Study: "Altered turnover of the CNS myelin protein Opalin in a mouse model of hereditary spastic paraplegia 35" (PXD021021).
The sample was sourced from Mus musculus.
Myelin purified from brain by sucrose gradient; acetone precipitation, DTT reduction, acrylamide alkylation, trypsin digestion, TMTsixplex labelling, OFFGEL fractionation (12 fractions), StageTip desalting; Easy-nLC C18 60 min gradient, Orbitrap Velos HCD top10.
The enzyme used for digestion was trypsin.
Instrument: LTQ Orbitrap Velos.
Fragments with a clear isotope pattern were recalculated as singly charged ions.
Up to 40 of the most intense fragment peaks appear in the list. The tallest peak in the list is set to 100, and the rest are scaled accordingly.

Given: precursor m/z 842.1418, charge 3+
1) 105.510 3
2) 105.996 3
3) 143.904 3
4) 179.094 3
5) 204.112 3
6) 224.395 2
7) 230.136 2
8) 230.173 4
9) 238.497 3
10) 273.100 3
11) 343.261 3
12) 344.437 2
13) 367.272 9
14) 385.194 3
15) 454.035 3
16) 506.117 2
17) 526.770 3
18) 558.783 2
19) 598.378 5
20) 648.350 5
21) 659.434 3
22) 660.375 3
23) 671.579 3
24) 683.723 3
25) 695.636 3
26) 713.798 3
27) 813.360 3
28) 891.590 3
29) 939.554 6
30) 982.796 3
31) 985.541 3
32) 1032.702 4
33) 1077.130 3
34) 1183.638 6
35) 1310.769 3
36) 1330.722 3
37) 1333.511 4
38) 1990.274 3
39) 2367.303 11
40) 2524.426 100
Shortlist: {"[TMT6plex]-LMC[Propionamide]PQEIVDYIADK[TMT6plex]K[TMT6plex]": "90%"}
Elemental formula: C105[13C]12H193N22[15N]3O31S2; Precursor mass error: -0.5 ppm; Matched intensity: 57%; Taxon: Mus musculus; Measured neutral mass: 2523.404 Da; Order not shown by the fragments: M2-C3, P4-V8, I11-D13
Assignments: 2524.426 [precursor]; 367.272 [y2 2+]; 648.350 [b3]; 598.378 [y6 2+]; 230.173 [tag ion]; 1032.702 [y5]; 343.261 [b1]; 1310.769 [y7]